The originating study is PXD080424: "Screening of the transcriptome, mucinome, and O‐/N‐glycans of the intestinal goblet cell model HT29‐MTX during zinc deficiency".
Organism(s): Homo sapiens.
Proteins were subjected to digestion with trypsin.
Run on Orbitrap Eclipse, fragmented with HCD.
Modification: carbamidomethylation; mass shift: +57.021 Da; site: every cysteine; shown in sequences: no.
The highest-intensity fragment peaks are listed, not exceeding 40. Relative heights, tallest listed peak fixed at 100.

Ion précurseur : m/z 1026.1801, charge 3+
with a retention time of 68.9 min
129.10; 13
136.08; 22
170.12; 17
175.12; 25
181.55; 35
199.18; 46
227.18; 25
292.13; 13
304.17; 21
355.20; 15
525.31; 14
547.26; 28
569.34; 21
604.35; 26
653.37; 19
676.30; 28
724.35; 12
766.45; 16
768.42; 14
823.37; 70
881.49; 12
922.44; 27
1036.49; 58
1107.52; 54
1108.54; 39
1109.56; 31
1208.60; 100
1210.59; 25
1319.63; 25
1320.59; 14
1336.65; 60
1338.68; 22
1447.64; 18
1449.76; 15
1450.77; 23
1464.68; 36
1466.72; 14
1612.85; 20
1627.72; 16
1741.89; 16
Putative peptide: LIENVDPEKAVQLYQQTANVFENEER
Probability correct: 90%
Elemental formula: C134H210N36O47
Calculated mass: 3075.5149 Da
Explained intensity: 60%
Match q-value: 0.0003
Protein: Gamma-soluble NSF attachment protein (NAPG, Q99747)
Observed mass: 3075.518 Da
Residues whose order the peaks leave open: E3-V5, D6-A10, V11-L13, Q16-T17, N23-E24
Matched peaks:
129.10; 13 (none)
136.08; 22 (Y immonium)
170.12; 17 (none)
175.12; 25 (y1)
181.55; 35 (none)
199.18; 46 (a2)
227.18; 25 (b2)
292.13; 13 (internal YQ)
304.17; 21 (y2)
355.20; 15 (internal PEK)
525.31; 14 (internal PEKAV)
547.26; 28 (y4)
569.34; 21 (b5)
604.35; 26 (none)
653.37; 19 (internal PEKAVQ)
676.30; 28 (y5)
724.35; 12 (none)
766.45; 16 (none)
768.42; 14 (none)
823.37; 70 (y6)
881.49; 12 (none)
922.44; 27 (y7)
1036.49; 58 (y8)
1107.52; 54 (y9)
1108.54; 39 (none)
1109.56; 31 (b10)
1208.60; 100 (none)
1210.59; 25 (none)
1319.63; 25 (none)
1320.59; 14 (none)
1336.65; 60 (y11)
1338.68; 22 (none)
1447.64; 18 (y12-NH3)
1449.76; 15 (none)
1450.77; 23 (none)
1464.68; 36 (y12)
1466.72; 14 (none)
1612.85; 20 (b14)
1627.72; 16 (y13)
1741.89; 16 (none)